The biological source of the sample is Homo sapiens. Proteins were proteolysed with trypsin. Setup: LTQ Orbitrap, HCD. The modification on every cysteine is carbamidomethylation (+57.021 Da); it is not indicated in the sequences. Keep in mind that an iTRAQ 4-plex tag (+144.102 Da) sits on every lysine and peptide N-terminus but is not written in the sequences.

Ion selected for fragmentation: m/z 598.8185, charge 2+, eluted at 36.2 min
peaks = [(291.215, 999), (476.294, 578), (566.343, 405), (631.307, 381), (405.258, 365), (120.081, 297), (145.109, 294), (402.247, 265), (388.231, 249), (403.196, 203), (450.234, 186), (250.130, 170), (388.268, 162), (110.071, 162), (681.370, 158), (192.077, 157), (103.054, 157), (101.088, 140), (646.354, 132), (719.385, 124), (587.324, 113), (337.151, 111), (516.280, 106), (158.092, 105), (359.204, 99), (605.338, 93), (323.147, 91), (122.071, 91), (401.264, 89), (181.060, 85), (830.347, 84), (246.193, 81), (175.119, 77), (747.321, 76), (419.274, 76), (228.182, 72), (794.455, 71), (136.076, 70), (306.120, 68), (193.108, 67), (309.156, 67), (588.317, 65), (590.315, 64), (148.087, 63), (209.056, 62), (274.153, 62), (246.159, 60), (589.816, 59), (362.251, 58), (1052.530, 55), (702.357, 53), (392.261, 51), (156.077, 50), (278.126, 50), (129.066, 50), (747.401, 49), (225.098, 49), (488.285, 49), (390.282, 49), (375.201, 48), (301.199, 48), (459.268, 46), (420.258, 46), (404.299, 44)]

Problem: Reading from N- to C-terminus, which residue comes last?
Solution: Lysine (K)

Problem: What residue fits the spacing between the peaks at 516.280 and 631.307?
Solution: A difference of 115.027 is observed; it matches aspartate (D), residue mass 115.027.

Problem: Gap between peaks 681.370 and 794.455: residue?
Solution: The residue mass of leucine or isoleucine (L/I) is 113.084, which matches the gap of 113.085.

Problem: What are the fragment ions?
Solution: 291.215 y1 +K, 419.274 y2 +Q, 566.343 y3 +F, 681.370 y4 +D, 794.455 y5 +L, 274.153 b1 +E, 403.196 b2 +E, 516.280 b3 +L, 631.307 b4 +D, 401.264 y2-18, 402.247 y2-17, 246.159 a1, 375.201 a2, 488.285 a3, 589.816 precursor-18^2+, 590.315 precursor-17^2+, 120.081 immonium F, 145.109 whole tag

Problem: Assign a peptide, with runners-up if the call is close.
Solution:
  EELDFQK [99%]

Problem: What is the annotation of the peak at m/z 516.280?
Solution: What appears at m/z 516.280 is b3, namely the first 3 residues (EEL), charge 1+.